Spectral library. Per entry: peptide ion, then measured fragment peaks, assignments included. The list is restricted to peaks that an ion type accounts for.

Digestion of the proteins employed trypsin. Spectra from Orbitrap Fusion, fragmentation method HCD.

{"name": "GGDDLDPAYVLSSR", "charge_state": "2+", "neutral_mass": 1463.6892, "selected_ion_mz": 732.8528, "mz": [201.123, 229.119, 230.077, 327.093, 332.160, 345.105, 349.184, 430.192, 446.749, 458.189, 462.269, 544.311, 561.336, 724.398, 795.437, 892.489, 1007.514, 1120.606], "relInt": [0.05, 0.04, 0.07, 0.04, 0.05, 0.13, 0.07, 0.05, 0.04, 0.04, 0.04, 0.03, 0.10, 0.10, 0.06, 1.00, 0.26, 0.05], "assignment": ["internal LS", "internal DL", "b3", "b4-H2O", "y3-NH3", "b4", "y3", "a5", "y8++", "b5", "y4", "y5-NH3", "y5", "y6", "y7", "y8", "y9", "y10"]}
Chance of being right: 0.99

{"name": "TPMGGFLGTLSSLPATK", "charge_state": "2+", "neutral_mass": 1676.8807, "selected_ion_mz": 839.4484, "mz": [147.113, 169.097, 171.113, 199.108, 201.106, 229.101, 230.150, 248.161, 270.145, 286.123, 312.137, 398.240, 416.251, 426.180, 444.191, 490.212, 529.335, 563.264, 573.249, 591.261, 603.296, 616.366, 686.335, 703.398, 788.924, 789.425, 816.480, 917.529, 974.551, 1087.633, 1088.636, 1234.705, 1291.720, 1292.729, 1348.748, 1349.746, 1479.783], "relInt": [0.06, 0.09, 0.23, 0.19, 0.10, 0.07, 0.05, 0.24, 0.12, 0.07, 0.07, 0.11, 1.00, 0.05, 0.07, 0.09, 0.08, 0.09, 0.11, 0.08, 0.05, 0.08, 0.05, 0.17, 0.07, 0.12, 0.08, 0.05, 0.34, 0.14, 0.17, 0.06, 0.06, 0.06, 0.14, 0.16, 0.07], "assignment": ["y1", "internal PA", "a2", "b2", "internal PM-CO", "internal PM", "y2-H2O", "y2", "internal PAT", "internal PMG", "b3-H2O", "y4-H2O", "y4", "b5-H2O", "b5", "internal PMGGF", "y5", "a6", "b6-H2O", "b6", "internal PMGGFL", "y6", "b7-H2O", "y7", "y16++", "y16++ 13C", "y8", "y9", "y10", "y11", "y11 13C", "y12", "y13", "y13 13C", "y14", "y14 13C", "y15"]}
Chance of being right: 0.99

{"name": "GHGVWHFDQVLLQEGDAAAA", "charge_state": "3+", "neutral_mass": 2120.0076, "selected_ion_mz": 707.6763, "mz": [161.092, 167.093, 195.087, 242.150, 244.092, 258.108, 284.088, 302.099, 373.135, 430.157, 532.738, 582.273, 638.815, 674.318, 695.357, 759.387, 823.904, 936.407, 1064.474, 1163.536, 1276.618, 1389.700], "relInt": [0.19, 0.05, 0.10, 0.13, 0.09, 0.11, 0.11, 0.12, 0.06, 0.13, 0.40, 0.83, 1.00, 0.07, 0.43, 0.21, 0.09, 0.06, 0.09, 0.25, 0.25, 0.16], "assignment": ["y2", "a2", "b2", "internal LQ", "internal DQ", "internal QE", "internal EGD-H2O", "internal EGD", "internal EGDA", "internal QEGD", "b9++", "b10++", "b11++", "b6", "b12++", "b13++", "b14++", "b8", "b9", "b10", "b11", "b12"]}
Chance of being right: 0.99

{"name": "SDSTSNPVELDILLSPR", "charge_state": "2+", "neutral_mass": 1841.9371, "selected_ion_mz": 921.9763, "mz": [169.133, 171.076, 175.119, 189.087, 197.129, 203.066, 255.145, 272.088, 272.172, 290.098, 326.171, 359.204, 373.135, 460.168, 472.288, 554.281, 574.211, 585.372, 698.456, 813.483, 926.565, 1055.609, 1154.676, 1155.681, 1251.729, 1252.732, 1365.771, 1366.774, 1452.803, 1453.803], "relInt": [0.06, 0.05, 0.03, 0.04, 0.04, 0.08, 0.05, 0.09, 0.10, 0.05, 0.06, 0.22, 0.08, 0.06, 0.09, 0.06, 0.04, 0.11, 0.17, 0.17, 0.19, 0.29, 0.08, 0.09, 0.90, 1.00, 0.12, 0.15, 0.08, 0.09], "assignment": ["internal PV-CO", "internal ST-H2O", "y1", "internal ST", "internal PV", "b2", "y2-NH3", "b3-H2O", "y2", "b3", "internal PVE", "y3", "b4-H2O", "b5-H2O", "y4", "internal PVELD", "b6-H2O", "y5", "y6", "y7", "y8", "y9", "y10", "y10 13C", "y11", "y11 13C", "y12", "y12 13C", "y13", "y13 13C"]}
Chance of being right: 0.99

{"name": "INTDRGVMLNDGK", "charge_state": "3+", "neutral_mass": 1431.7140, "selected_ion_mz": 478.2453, "mz": [129.102, 130.086, 147.113, 186.124, 187.108, 200.139, 204.134, 319.161, 433.204, 603.301, 651.316, 651.811, 660.319, 859.443, 887.439], "relInt": [0.68, 0.30, 0.51, 0.16, 0.15, 0.16, 1.00, 0.58, 0.29, 0.21, 0.16, 0.29, 0.39, 0.22, 0.27], "assignment": ["y1-H2O", "y1-NH3", "y1", "y2-H2O", "y2-NH3", "a2", "y2", "y3", "y4", "y11++", "y12-H2O++", "y12-NH3++", "y12++", "a8", "b8"]}
Chance of being right: 0.99